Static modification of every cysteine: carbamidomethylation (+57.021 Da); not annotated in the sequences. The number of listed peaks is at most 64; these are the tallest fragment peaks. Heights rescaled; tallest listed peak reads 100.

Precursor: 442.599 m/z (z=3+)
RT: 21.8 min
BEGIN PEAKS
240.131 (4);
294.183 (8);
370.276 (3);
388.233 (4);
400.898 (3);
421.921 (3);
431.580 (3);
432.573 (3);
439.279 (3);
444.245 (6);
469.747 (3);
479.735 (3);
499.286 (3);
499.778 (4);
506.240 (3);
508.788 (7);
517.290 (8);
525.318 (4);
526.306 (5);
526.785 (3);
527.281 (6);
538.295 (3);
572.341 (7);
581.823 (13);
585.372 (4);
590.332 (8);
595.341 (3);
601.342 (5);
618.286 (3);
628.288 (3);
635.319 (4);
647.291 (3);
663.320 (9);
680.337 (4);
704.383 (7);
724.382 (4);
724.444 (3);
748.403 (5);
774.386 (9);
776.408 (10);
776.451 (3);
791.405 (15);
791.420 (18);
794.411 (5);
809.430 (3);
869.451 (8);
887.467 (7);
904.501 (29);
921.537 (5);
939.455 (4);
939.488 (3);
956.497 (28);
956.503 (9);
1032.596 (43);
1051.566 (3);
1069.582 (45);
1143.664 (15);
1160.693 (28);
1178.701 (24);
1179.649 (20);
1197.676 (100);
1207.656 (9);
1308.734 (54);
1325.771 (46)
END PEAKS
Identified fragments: y9 at 1197.68, prec at 1325.77, y8 at 1069.58, b8 at 1032.60, b9 at 1160.69, y7 at 956.50, b9-NH3 at 1143.66, y9-H2O^2 at 590.33, y2 at 294.18, b9-NH3^2 at 572.34, b5 at 585.37, y5-NH3 at 724.38, y7-H2O^2 at 469.75, b6-NH3 at 724.44, y8-NH3^2 at 526.79, y8-H2O at 1051.57
Peptide call: KKISQRYQKF
Match confidence: fairly high, 90%
Mods: none; Chemical formula: C61H100N18O15; Intensity explained: 48%; Protein's organism: Bos taurus; Stretches of unproven order: S4-Q5, R6-Q8

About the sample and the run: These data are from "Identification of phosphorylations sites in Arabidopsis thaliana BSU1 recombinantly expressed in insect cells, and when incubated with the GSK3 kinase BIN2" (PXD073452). Sample origin: Arabidopsis thaliana. The digestion used chymotrypsin.